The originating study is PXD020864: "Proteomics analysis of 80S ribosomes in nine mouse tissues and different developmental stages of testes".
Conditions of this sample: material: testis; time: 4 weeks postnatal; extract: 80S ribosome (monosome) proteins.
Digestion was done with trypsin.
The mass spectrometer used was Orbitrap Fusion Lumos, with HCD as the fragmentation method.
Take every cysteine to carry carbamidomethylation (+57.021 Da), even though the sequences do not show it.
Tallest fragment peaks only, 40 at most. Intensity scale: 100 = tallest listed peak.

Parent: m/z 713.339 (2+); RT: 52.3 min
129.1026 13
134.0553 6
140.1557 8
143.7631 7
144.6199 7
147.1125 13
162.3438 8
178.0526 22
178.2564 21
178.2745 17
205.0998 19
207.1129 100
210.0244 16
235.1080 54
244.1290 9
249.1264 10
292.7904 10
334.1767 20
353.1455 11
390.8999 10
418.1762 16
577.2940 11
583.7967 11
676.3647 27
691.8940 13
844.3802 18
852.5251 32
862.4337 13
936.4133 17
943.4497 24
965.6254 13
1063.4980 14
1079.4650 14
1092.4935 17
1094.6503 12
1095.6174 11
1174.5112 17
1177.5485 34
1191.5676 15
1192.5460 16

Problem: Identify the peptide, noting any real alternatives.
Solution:
  SFVDKVGESNNMV - 0.99

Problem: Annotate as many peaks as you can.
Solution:
* 207.11 = a2
* 235.11 = b2
* 244.13 = internal-DK
* 249.13 = y2
* 334.18 = b3
* 577.29 = b5
* 676.36 = b6
* 862.43 = b8
* 1063.50 = b10
* 1092.49 = y10
* 1177.55 = b11
* 1191.57 = y11

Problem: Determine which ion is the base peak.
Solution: The m/z 207.1129 peak is a2, meaning the first 2 residues (SF), charge 1+, minus CO.

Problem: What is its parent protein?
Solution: Vesicle transport protein GOT1B (Golt1b, Q9CR60), residues 126 to 138.

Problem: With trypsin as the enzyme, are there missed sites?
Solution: missed=1; after K5.

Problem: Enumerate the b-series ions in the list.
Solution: b2, b3, b5, b6, b8, b10 and b11.